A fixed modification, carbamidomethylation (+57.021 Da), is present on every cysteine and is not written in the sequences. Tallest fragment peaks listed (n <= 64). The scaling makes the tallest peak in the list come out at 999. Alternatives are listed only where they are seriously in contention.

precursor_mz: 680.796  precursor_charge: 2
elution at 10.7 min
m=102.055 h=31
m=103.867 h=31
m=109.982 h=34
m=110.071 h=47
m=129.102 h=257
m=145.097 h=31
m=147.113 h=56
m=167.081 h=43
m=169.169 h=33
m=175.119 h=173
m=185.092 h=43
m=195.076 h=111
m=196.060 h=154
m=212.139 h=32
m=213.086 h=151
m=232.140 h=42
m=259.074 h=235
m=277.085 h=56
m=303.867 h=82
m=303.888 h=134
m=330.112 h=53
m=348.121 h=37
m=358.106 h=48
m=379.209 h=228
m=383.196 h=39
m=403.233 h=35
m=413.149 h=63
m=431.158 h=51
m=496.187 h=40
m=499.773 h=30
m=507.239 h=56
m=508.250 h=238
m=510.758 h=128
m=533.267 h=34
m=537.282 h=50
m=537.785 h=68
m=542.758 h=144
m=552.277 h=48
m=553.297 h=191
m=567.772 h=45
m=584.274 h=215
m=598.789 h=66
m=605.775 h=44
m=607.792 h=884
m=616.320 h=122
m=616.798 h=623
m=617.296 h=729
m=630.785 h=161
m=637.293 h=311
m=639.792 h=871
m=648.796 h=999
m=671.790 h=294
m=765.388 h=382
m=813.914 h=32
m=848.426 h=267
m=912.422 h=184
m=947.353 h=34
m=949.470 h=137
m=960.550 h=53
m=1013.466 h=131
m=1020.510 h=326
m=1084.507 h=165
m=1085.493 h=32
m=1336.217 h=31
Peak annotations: 102.06 = a1, 175.12 = y1, 213.09 = b2-64, 232.14 = y2, 259.07 = b2-18, 277.09 = b2, 330.11 = b3-18, 348.12 = b3, 379.21 = y3, 383.20 = y6^2, 431.16 = b4-18, 507.24 = y8^2, 508.25 = y4, 510.76 = y9-64^2, 542.76 = y9^2, 637.29 = y5, 648.80 = p-64^2, 671.79 = p-18^2, 765.39 = y6, 848.43 = y7-64, 912.42 = y7, 949.47 = y8-64, 1013.47 = y8, 1020.51 = y9-64, 1084.51 = y9
Possible peptides:
- EM(+15.99)ATM(+15.99)KEEFGR [99%]
Modifications: oxidation on M2 and oxidation on M5
Molecular formula: C55H89N15O21S2
Calculated monoisotopic mass: 1359.5799 Da
Matched intensity: 46%
Bond coverage: 9 of 10
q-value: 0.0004
Protein match: Myosin-6 (MYH6, P13533)
Location: 850-860
Stretches of unproven order: E1-M2

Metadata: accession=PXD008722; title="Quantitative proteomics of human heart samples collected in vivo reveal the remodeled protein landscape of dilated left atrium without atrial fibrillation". This one is from Homo sapiens. Experimental condition: material: right atrium biopsy; clinical group: mitral valve regurgitation; fraction: 8. Digestion enzyme: trypsin. Instrument and fragmentation method: Q Exactive, HCD.